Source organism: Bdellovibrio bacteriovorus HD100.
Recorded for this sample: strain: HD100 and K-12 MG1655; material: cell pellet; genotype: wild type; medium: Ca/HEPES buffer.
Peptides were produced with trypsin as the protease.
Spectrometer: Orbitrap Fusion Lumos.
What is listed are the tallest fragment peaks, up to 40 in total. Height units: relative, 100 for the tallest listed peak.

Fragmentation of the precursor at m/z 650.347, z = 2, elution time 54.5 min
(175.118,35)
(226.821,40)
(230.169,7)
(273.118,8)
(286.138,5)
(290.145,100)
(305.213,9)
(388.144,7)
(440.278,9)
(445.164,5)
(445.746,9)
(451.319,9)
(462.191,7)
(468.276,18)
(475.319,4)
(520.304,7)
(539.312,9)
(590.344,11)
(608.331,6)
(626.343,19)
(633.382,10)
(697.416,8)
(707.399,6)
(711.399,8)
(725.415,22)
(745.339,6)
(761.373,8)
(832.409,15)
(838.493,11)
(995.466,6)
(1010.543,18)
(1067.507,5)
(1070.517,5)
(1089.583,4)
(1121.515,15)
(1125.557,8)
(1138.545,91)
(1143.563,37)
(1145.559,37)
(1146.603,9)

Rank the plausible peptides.
1. [+304.2071]-YASVLGDDR [secure, 99%]

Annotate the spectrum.
175.12 y1, 273.12 y2-NH3, 286.14 int. LGD, 290.15 y2, 305.21 whole tag, 388.14 y3-NH3, 440.28 a1, 445.16 y4-NH3, 462.19 y4, 468.28 b1, 539.31 b2, 608.33 b3-H2O, 626.34 b3, 697.42 a4, 707.40 b4-H2O, 725.42 b4, 761.37 y7, 832.41 y8, 838.49 b5, 1010.54 b7, 1125.56 b8

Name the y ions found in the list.
y1, y2, y4, y7 and y8.

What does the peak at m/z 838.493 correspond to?
m/z 838.493 corresponds to b5, i.e. the first 5 residues (YASVL), charge 1+.